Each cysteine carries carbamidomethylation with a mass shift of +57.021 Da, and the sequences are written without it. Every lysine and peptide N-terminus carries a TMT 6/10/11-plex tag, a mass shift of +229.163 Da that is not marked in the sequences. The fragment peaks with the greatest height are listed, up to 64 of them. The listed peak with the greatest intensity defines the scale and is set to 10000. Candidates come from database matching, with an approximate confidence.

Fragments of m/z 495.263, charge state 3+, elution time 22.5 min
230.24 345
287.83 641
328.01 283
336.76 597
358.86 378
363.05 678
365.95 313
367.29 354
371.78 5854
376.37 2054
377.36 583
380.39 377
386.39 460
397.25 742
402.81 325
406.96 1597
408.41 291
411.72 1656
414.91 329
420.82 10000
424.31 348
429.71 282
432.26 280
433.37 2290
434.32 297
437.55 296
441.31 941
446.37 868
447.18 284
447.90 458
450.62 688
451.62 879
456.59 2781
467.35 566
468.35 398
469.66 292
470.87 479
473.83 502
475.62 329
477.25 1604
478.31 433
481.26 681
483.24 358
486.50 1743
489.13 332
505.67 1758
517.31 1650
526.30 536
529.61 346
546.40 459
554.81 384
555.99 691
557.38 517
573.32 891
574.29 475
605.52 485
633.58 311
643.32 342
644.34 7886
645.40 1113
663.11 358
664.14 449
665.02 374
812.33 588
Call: ITEAPAS[Phospho]EK
ID confidence: secure
Modifications: phosphorylation on S7
Monoisotopic mass: 1482.7737 Da
Share of listed intensity explained: 47%
Cleavages seen: 4 of 8
Protein match: High mobility group nucleosome-binding domain-containing protein 5 (HMGN5, P82970)
Location: 87-95
Protein's organism: Homo sapiens
Order not shown by the fragments: I1-E3, P5-A6, S7-E8
What each peak is: 376.37 = y1, 377.36 = y1+i, 406.96 = b6^2, 411.72 = y5-H2O^2, 420.82 = y5^2, 441.31 = b7-H3PO4^2, 456.59 = y6^2, 505.67 = b8-H3PO4^2, 573.32 = b3, 644.34 = b4, 645.40 = b4+i

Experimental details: Taxon: Homo sapiens. Sample details: strain: HEK293T; material: cells; extract: phosphopeptide enrichment (Fe-NTA); fraction: 4. The proteins had been digested by trypsin. Instrument and fragmentation method: Orbitrap Fusion Lumos, CID. Fragment m/z values are accurate only to about 0.5.